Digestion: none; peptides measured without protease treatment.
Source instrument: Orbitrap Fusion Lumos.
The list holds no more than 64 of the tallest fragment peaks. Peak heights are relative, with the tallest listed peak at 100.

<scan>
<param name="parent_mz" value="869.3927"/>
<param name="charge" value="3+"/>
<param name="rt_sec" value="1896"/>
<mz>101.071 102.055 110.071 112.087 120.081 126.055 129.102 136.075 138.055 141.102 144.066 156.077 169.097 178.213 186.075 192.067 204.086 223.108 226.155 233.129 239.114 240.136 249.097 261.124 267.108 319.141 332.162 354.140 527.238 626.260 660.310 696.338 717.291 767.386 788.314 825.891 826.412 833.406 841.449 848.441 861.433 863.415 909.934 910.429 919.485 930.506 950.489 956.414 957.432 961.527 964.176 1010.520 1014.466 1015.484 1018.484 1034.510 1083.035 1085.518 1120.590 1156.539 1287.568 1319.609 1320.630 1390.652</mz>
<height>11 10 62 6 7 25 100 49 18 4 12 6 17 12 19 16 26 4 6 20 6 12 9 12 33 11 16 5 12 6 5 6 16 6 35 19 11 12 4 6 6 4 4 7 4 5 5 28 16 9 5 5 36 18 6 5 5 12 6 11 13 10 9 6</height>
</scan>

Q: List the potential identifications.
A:
1. HESYAEAPAPYAYAAPKYYGSHY	99%

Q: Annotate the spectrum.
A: 110.071 [imm(H)], 136.075 [imm(Y)], 1014.466 [y8], 788.314 [b7], 267.108 [b2], 956.414 [b9], 233.129 [int. PY-CO], 825.891 [y14 2+], 169.097 [int. AP], 332.162 [int. APY], 717.291 [b6], 1287.568 [b12], 240.136 [int. APA], 527.238 [b10 2+], 1085.518 [y9], 261.124 [int. PY], 319.141 [y2], 1156.539 [y10], 1319.609 [y11], 102.055 [imm(E)], 249.097 [b2-H2O], 910.429 [y16 2+ 13C], 696.338 [int. PKYYGS], 239.114 [a2], 626.260 [y5], 226.155 [int. PK], 1390.652 [y12], 354.140 [b3], 660.310 [y11 2+], 909.934 [y16 2+], 141.102 [int. AP-CO]

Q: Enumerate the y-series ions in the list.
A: y2, y5, y8, y9, y10, y11, y12, y14 and y16.

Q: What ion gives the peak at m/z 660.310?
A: Identity of m/z 660.310: y11 2+ - the last 11 residues (YAAPKYYGSHY), charge 2+.